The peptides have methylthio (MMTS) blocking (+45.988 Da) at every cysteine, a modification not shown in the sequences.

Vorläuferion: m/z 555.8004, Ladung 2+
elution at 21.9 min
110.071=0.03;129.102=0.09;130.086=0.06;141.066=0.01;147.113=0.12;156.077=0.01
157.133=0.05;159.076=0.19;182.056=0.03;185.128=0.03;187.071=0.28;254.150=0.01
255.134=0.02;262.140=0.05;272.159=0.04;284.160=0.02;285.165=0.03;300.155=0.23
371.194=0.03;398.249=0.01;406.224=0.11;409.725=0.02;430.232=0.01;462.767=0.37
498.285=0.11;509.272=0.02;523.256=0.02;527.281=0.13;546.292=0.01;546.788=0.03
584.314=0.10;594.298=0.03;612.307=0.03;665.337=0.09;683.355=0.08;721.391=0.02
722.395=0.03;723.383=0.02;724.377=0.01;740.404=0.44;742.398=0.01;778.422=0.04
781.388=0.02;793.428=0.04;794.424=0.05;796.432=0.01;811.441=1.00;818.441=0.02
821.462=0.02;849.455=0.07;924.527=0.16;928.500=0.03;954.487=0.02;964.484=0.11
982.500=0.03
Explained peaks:
y1-H2O: 129.102
y1-NH3: 130.086
y1: 147.113
AI-CO internal: 157.133
a2: 159.076
AI internal: 185.128
b2: 187.071
y2: 262.140
a3: 272.159
AGR internal: 285.165
b3: 300.155
b4: 371.194
IAGR internal: 398.249
y8²⁺: 406.224
y4: 430.232
y9²⁺: 462.767
y10²⁺: 498.285
y5-H2O: 509.272
y5: 527.281
p-H2O²⁺: 546.788
b6: 584.314
y7-H2O: 722.395
y7-NH3: 723.383
y7: 740.404
b8: 778.422
y8-H2O: 793.428
y8: 811.441
a9: 821.462
b9: 849.455
y9: 924.527
b10: 964.484
Proposed sequence: DAIAGRPPADK (0.99)
Theoretical neutral mass: 1109.5829 Da | Matched intensity: 87% | Bonds covered: 9 of 10 | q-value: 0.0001 | Order not fixed by the main ion series: G5-R6

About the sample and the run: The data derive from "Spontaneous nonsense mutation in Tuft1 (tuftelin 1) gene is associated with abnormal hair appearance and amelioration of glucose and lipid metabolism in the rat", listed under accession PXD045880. The sample was prepared from Rattus norvegicus. The sample: strain: BXH6 recombinant inbred; material: liver; genotype: Tuft1 nonsense mutant. Proteins were cut into peptides with trypsin. Data were collected with HCD fragmentation on Orbitrap Exploris 480.